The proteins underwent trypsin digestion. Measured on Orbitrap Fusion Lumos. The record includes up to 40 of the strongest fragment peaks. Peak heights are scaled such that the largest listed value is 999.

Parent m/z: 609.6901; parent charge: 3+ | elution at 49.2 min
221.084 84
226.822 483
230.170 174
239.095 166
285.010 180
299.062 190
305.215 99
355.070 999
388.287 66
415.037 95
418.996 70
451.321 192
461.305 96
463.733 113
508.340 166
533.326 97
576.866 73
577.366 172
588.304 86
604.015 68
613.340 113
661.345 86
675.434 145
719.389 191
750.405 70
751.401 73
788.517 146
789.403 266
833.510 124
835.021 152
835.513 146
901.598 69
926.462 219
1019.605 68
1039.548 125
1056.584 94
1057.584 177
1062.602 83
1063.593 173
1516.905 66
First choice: LK[TMTpro]EIIHQQMGGLR (85%)
Modifications: a TMTpro tag on K2 | Formula: C74[13C]7H140N22[15N]2O21S | Calculated monoisotopic mass: 1826.0521 Da | Bonds covered: 5 of 12 | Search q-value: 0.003 | Precursor neutral mass: 1826.048 Da
Fragment ions: 305.215 is cleaved tag | 463.733 is y8++ | 604.015 is precursor-NH3+++ | 661.345 is y6 | 675.434 is b3 | 788.517 is b4 | 789.403 is y7 | 901.598 is b5 | 926.462 is y8 | 1039.548 is y9